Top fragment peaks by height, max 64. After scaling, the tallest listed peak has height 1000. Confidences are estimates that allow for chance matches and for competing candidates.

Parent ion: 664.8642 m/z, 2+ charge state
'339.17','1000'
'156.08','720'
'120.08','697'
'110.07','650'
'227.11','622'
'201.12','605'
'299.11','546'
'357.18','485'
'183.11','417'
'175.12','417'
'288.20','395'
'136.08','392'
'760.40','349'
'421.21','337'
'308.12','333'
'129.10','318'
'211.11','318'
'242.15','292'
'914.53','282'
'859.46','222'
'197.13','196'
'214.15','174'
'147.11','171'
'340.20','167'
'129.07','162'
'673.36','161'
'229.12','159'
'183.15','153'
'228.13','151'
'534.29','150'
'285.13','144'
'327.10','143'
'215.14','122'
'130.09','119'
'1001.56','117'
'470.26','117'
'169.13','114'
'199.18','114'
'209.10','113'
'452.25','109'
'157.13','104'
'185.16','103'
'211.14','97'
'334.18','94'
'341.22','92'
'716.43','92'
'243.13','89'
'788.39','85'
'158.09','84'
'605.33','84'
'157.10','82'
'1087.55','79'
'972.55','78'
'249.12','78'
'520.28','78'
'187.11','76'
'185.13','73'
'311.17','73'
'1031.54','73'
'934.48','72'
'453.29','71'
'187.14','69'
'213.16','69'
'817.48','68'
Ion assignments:
* 156.08 = y1+
* 227.11 = y2+
* 340.20 = y3+
* 453.29 = y4+
* 673.36 = y6+
* 760.40 = y7+
* 859.46 = y8+
* 972.55 = y9+
* 229.12 = b2+
* 357.18 = b3+
* 470.26 = b4+
* 209.10 = y2-H2O+
* 211.11 = b2-H2O+
* 339.17 = b3-H2O+
* 452.25 = b4-H2O+
* 201.12 = a2+
* 157.13 = int(IA-CO)
* 185.13 = int(IA)
* 185.16 = int(LV-CO)
* 187.11 = int(VS)
* 213.16 = int(LV)
* 214.15 = int(QL-CO)
* 228.13 = int(VQ)
* 242.15 = int(QL)
* 308.12 = int(SGY)
* 334.18 = int(GYL)
* 341.22 = int(VQL)
* 421.21 = int(SGYL)
* 110.07 = imm. H
* 136.08 = imm. Y
Best hit: EVQLVSGYLIAH (confidence 0.99)
Mods: none; Molecular formula: C61H97N15O18; Theoretical neutral mass: 1327.7136 Da; Error: +0.2 ppm; Matched intensity: 58%; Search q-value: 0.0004; Neutral mass: 1327.714 Da; Specificity: one end was not made by the enzyme

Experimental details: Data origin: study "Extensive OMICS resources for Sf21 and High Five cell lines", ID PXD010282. Organisms in this study: Spodoptera frugiperda and Trichoplusia ni. Recorded for this sample: strain: Sf21; material: cells; extract: tryptic peptides, high pH reversed-phase prefractionated; method: MaxQuant Andromeda peak list, HCD FTMS. The protease used was trypsin. Fragment m/z values are singly charged equivalents where a charge could be assigned, and as recorded otherwise.